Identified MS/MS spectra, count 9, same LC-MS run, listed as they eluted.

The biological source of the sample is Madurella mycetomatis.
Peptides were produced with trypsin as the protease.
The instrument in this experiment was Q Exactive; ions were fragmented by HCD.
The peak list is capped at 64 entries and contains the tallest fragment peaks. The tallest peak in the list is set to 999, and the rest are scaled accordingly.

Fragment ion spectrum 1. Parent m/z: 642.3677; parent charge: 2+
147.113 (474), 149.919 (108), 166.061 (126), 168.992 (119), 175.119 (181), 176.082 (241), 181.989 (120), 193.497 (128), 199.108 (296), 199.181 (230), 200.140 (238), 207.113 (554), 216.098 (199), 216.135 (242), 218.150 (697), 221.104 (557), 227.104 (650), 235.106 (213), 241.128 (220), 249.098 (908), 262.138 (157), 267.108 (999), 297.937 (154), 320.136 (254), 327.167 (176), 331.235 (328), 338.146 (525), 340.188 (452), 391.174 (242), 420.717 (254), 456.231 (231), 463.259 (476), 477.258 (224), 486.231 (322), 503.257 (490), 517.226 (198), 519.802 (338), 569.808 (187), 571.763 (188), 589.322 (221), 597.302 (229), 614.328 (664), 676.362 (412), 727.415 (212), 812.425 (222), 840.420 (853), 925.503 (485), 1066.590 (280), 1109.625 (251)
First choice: REEAKPEILAK
Assignment confidence: almost certain
Alternative assignments: none
Mods: none
Precursor mass error: -2.8 ppm
Explained intensity: 33%
Bond coverage: 6 of 10
Source protein: 2-methylcitrate dehydratase, mitochondrial (MMYC01_202071, A0A175WBA4)
Precursor neutral mass: 1282.721 Da
Residues whose order the peaks leave open: R1-A4, P6-E7
Fragment annotation: 147.113 y1 | 200.140 y2-H2O | 218.150 y2 | 331.235 y3 | 340.188 PEI internal | 420.717 b7++ | 477.258 b8++ | 486.231 b4 | 597.302 b5-NH3 | 614.328 b5 | 812.425 a7 | 840.420 b7 | 1066.590 b9 | 1109.625 y10-H2O

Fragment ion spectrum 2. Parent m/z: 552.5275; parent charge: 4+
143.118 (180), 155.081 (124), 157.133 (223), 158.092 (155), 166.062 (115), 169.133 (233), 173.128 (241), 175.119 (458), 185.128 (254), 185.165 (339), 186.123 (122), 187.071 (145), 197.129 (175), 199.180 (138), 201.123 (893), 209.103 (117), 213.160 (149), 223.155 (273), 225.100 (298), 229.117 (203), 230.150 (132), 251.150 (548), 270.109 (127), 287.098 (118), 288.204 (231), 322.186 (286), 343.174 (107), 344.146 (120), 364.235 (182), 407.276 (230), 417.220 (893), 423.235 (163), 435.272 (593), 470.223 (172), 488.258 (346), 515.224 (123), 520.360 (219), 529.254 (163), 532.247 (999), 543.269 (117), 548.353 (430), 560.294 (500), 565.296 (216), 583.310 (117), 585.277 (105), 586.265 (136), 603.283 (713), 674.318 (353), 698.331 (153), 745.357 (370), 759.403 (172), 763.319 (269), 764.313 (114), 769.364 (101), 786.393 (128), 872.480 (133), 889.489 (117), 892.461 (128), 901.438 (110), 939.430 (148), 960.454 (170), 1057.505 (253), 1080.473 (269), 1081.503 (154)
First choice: LALHLPEDKLDAQC(+57.02)ADGNAR
Assignment confidence: highly likely
Alternative assignments: none
Mods: carbamidomethylation on C14
Precursor mass error: +0.4 ppm
Explained intensity: 42%
Bond coverage: 8 of 19
Source protein: Cell wall protein phiA (MMYC01_205089, A0A175W384)
Precursor neutral mass: 2206.081 Da
Residues whose order the peaks leave open: L1-A2, L3-H4, P6-Q13, G17-A19
Fragment annotation: 157.133 a2 | 158.092 y1-NH3 | 175.119 y1 | 185.128 b2 | 287.098 DGN internal | 322.186 ALH internal | 343.174 y3-NH3 | 364.235 LHL internal | 407.276 a4 | 417.220 y4 | 435.272 b4 | 470.223 PEDK internal | 515.224 y5-NH3 | 520.360 a5 | 532.247 y5 | 548.353 b5 | 583.310 PEDKL internal | 585.277 y6-H2O | 603.283 y6 | 698.331 PEDKLD internal | 763.319 y7

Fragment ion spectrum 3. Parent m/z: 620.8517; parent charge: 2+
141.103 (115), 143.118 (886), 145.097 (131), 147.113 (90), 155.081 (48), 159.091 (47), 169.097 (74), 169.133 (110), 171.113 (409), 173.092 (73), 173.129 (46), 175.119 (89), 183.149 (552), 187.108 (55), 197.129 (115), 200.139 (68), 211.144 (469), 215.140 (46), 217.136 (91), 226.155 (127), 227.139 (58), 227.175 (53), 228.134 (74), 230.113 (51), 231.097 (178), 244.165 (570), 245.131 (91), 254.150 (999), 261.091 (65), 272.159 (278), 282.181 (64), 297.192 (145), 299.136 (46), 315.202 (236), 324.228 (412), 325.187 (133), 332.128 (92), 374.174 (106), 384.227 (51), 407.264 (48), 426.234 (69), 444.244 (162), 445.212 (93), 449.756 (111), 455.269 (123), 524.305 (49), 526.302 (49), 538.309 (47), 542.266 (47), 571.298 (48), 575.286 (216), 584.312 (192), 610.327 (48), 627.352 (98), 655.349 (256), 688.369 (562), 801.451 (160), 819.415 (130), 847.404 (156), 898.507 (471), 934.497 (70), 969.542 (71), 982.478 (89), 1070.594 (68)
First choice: GITAPILMEAPK
Assignment confidence: almost certain
Alternative assignments: none
Mods: none
Precursor mass error: -0.7 ppm
Explained intensity: 84%
Bond coverage: 10 of 11
Source protein: Putative mitochondrial 2-oxodicarboxylate carrier (MMYC01_207535, A0A175VXQ0)
Precursor neutral mass: 1239.689 Da
Residues whose order the peaks leave open: G1-I2
Fragment annotation: 141.103 AP-CO internal | 143.118 a2 | 145.097 TA-CO internal | 147.113 y1 | 155.081 TA-H2O internal | 169.097 AP internal | 171.113 b2 | 173.092 TA internal | 183.149 PI-CO internal | 197.129 IT-H2O internal | 211.144 PI internal | 215.140 IT internal | 217.136 LM-CO internal | 226.155 y2-H2O | 227.139 y2-NH3 | 227.175 IL internal | 244.165 y2 | 245.131 LM internal | 254.150 b3-H2O | 261.091 ME internal | 272.159 b3 | 282.181 API internal | 297.192 y3-H2O | 315.202 y3 | 324.228 PIL internal | 325.187 b4-H2O | 332.128 MEA internal | 374.174 LME internal | 426.234 y4-H2O | 444.244 y4 | 445.212 LMEA internal | 449.756 y8++ | 455.269 PILM internal | 575.286 y5 | 584.312 PILME internal | 655.349 PILMEA internal | 688.369 y6 | 801.451 y7 | 898.507 y8 | 969.542 y9 | 1070.594 y10

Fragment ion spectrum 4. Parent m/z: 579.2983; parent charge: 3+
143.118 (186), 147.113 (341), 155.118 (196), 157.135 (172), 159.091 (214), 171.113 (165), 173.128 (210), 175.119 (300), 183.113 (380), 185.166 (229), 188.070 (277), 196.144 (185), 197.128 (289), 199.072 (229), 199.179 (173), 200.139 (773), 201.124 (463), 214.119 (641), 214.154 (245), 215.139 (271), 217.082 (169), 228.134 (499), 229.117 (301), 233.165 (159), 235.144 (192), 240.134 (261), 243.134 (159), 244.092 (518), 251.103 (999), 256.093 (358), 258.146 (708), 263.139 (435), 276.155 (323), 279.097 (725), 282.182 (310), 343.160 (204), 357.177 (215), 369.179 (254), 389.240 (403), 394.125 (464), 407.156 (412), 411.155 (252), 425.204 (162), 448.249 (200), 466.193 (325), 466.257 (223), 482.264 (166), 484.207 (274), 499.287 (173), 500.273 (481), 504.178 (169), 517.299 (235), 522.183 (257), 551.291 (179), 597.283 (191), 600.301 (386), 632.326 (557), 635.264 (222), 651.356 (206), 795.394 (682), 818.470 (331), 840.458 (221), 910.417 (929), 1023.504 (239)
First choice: VNLDTGIIDYDQLEK
Assignment confidence: almost certain
Alternative assignments: none
Mods: none
Precursor mass error: +3.2 ppm
Explained intensity: 37%
Bond coverage: 10 of 14
Source protein: Serine hydroxymethyltransferase (MMYC01_205731, A0A175W0X3)
Precursor neutral mass: 1734.873 Da
Residues whose order the peaks leave open: V1-N2, L3-G6
Fragment annotation: 147.113 y1 | 214.119 b2 | 258.146 y2-H2O | 276.155 y2 | 343.160 NLD internal | 357.177 DQL internal | 389.240 y3 | 394.125 DYD internal | 407.156 YDQ internal | 425.204 b4-NH3 | 499.287 y4-H2O | 500.273 y4-NH3 | 517.299 y4 | 522.183 DYDQ internal | 600.301 b6 | 632.326 y5 | 795.394 y6 | 910.417 y7 | 1023.504 y8

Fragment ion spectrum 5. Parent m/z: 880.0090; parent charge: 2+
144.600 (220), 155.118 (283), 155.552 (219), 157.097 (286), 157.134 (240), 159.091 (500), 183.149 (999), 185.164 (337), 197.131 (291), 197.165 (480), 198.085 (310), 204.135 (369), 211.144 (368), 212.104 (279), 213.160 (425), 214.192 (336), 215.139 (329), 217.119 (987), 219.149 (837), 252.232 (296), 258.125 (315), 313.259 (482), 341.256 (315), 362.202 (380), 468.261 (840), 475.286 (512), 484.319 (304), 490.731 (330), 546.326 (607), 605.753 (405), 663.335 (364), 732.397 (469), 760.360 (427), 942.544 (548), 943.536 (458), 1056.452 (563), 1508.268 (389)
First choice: KIVIAYEPIWAIGTGK
Assignment confidence: highly likely
Alternative assignments: none
Mods: none
Precursor mass error: -2.6 ppm
Explained intensity: 33%
Bond coverage: 7 of 15
Source protein: Triosephosphate isomerase (MMYC01_206675, A0A175VY52)
Precursor neutral mass: 1758.003 Da
Residues whose order the peaks leave open: K1-V3, I4-E7, P8-I9, G13-T14, G15-K16
Fragment annotation: 159.091 immonium W | 204.135 y2 | 214.192 a2 | 313.259 a3 | 341.256 b3 | 362.202 y4 | 468.261 PIWA internal | 475.286 y5 | 546.326 y6 | 732.397 y7 | 942.544 y9

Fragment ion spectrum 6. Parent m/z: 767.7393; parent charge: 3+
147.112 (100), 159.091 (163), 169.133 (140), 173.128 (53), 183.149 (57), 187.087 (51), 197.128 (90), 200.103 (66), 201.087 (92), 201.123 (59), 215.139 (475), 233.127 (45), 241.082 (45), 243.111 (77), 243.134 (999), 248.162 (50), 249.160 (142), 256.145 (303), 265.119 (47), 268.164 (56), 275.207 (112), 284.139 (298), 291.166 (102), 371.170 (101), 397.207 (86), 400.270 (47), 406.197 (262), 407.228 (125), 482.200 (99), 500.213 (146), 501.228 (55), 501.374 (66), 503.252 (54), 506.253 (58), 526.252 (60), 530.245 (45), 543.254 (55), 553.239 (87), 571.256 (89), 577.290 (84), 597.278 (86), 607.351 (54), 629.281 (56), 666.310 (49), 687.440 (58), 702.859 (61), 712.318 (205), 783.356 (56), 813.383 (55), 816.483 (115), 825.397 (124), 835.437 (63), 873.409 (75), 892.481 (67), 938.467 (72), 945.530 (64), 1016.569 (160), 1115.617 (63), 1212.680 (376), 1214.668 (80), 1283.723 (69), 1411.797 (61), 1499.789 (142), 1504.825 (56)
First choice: IEYLPWSEAPVAEEADLIKK
Assignment confidence: almost certain
Alternative assignments: none
Mods: none
Precursor mass error: +0.9 ppm
Explained intensity: 63%
Bond coverage: 13 of 19
Source protein: Methylenetetrahydrofolate reductase 1 (MMYC01_204394, A0A175W7M4)
Precursor neutral mass: 2300.196 Da
Residues whose order the peaks leave open: I1-E2, L4-W6, S7-E8, A15-D16
Fragment annotation: 147.112 y1 | 159.091 immonium W | 169.133 PV-CO internal | 197.128 PV internal | 201.087 EA internal | 215.139 a2 | 243.134 b2 | 256.145 PW-CO internal | 268.164 APV internal | 275.207 y2 | 284.139 PW internal | 371.170 PWS internal | 397.207 EAPV internal | 406.197 b3 | 500.213 PWSE internal | 501.374 y4 | 503.252 EYLP internal | 526.252 PVAEE internal | 687.440 y6 | 816.483 y7 | 945.530 y8 | 1016.569 y9 | 1115.617 y10 | 1212.680 y11 | 1283.723 y12 | 1499.789 y14

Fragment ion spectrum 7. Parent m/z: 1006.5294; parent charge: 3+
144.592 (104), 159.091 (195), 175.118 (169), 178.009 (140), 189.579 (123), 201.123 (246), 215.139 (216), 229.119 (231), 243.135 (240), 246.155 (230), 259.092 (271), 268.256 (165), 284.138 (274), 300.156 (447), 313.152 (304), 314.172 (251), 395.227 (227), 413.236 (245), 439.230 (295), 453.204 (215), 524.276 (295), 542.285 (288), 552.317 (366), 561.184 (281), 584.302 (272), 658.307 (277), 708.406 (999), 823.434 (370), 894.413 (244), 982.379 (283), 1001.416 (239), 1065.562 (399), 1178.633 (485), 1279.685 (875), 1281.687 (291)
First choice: EVAIEIPSQSAITADNVTLELDGVLYTR
Assignment confidence: highly likely
Alternative assignments: none
Mods: none
Precursor mass error: +2.0 ppm
Explained intensity: 68%
Bond coverage: 12 of 27
Source protein: Stomatin-like protein 2, mitochondrial (MMYC01_202508, A0A175WDE0)
Precursor neutral mass: 3016.566 Da
Residues whose order the peaks leave open: E1-V2, I6-V17, E20-L21, G23-V24, Y26-T27
Fragment annotation: 175.118 y1 | 201.123 a2 | 215.139 IT internal | 229.119 b2 | 243.135 IE internal | 300.156 b3 | 313.152 PSQ internal | 314.172 AIE internal | 395.227 b4-H2O | 413.236 b4 | 439.230 y3 | 524.276 b5-H2O | 542.285 b5 | 552.317 y4 | 584.302 PSQSAI internal | 708.406 y6 | 823.434 y7 | 1065.562 y9 | 1178.633 y10 | 1279.685 y11

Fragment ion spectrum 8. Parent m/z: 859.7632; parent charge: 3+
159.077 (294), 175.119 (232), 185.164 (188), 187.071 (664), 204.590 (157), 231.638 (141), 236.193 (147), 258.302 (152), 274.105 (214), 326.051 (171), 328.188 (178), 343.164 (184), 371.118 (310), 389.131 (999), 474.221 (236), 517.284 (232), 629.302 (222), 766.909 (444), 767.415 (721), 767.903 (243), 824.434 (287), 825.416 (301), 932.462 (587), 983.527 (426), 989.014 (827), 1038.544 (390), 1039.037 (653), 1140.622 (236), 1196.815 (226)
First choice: DASDIVLTDDNFASIVAAIEEGRR
Assignment confidence: highly likely
Alternative assignments: none
Mods: none
Precursor mass error: -1.6 ppm
Explained intensity: 76%
Bond coverage: 10 of 23
Source protein: P-type Na(+) transporter (MMYC01_201917, A0A175WBZ4)
Precursor neutral mass: 2576.268 Da
Residues whose order the peaks leave open: D1-A2, T8-D9, N11-E20, E21-R23
Fragment annotation: 159.077 a2 | 175.119 y1 | 187.071 b2 | 274.105 b3 | 328.188 DIV internal | 371.118 b4-H2O | 389.131 b4 | 517.284 y4 | 629.302 y5-NH3 | 766.909 y14++ | 767.415 y14++ M+1 | 824.434 y15++ | 932.462 y17++ | 983.527 y9-NH3 | 989.014 y18++ | 1038.544 y19++ | 1039.037 y19++ M+1

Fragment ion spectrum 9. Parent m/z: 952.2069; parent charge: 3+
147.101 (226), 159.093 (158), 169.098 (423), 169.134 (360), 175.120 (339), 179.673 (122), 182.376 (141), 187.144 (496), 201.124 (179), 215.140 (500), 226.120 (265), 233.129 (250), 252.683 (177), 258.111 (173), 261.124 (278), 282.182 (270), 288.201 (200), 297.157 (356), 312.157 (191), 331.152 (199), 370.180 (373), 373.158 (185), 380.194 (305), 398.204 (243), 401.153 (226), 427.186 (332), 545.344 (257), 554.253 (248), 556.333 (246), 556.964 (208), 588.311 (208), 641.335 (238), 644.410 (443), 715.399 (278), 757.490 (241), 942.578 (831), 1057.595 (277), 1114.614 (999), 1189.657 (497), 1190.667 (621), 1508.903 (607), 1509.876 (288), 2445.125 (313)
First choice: TLFTPYLPQATLPALLGDGQLVSGILR
Assignment confidence: highly likely
Alternative assignments: none
Mods: none
Precursor mass error: -0.5 ppm
Explained intensity: 44%
Bond coverage: 10 of 26
Source protein: Virulence protein SSD1 (MMYC01_205746, A0A175W0S7)
Precursor neutral mass: 2853.599 Da
Residues whose order the peaks leave open: T1-L2, F3-L12, P13-L16, G19-Q20, S23-I25
Fragment annotation: 175.120 y1 | 187.144 a2 | 215.140 b2 | 282.182 LPA internal | 288.201 y2 | 297.157 PQA internal | 398.204 PQAT internal | 545.344 y5 | 644.410 y6 | 757.490 y7 | 942.578 y9 | 1057.595 y10 | 1114.614 y11 | 1508.903 y15